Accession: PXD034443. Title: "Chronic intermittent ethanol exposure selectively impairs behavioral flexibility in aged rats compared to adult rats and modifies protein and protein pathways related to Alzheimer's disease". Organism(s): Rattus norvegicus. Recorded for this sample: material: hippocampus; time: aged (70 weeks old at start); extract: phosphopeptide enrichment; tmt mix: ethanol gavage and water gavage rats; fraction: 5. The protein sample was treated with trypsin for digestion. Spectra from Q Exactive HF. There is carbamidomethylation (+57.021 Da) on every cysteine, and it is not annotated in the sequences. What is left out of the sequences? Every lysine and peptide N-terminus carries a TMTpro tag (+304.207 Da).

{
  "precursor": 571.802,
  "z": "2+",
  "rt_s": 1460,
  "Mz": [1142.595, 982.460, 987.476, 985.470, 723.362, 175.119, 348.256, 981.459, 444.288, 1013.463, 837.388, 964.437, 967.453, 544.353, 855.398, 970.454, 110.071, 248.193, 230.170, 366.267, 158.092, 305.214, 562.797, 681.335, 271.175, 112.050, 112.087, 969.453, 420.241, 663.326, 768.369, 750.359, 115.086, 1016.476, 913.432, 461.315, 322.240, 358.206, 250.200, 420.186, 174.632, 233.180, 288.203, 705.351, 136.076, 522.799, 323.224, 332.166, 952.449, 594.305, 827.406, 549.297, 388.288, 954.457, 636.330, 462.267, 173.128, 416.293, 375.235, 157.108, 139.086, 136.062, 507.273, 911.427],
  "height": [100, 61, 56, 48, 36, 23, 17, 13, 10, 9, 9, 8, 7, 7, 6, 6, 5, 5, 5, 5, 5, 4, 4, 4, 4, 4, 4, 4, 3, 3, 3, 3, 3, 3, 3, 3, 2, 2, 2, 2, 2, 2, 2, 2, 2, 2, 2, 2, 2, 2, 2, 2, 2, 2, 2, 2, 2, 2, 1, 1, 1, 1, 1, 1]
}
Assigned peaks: 175.12 y1; 288.20 y2; 375.24 y3; 462.27 y4; 549.30 y5; 636.33 y6; 723.36 y7; 420.24 b1; 507.27 b2; 594.31 b3; 681.34 b4; 768.37 b5; 855.40 b6; 157.11 y1-H2O; 158.09 y1-NH3; 271.18 y2-NH3; 358.21 y3-NH3; 705.35 y7-H2O; 663.33 b4-H2O; 750.36 b5-H2O; 837.39 b6-H2O; 827.41 a6; 562.80 prec-H2O++; 1142.60 prec; 112.09 R-NH3 immonium; 305.21 whole tag
Assignment: DSSSSSLR
Conf.: almost certain
Elemental formula: C39[13C]7H80N12[15N]2O19 | Theoretical neutral mass: 1141.5900 Da | Explained intensity: 43% | Bond coverage: 7 of 7 | Protein: Protein piccolo (Pclo, Q9JKS6) | Protein positions: 4254-4261 | Stretches of unproven order: none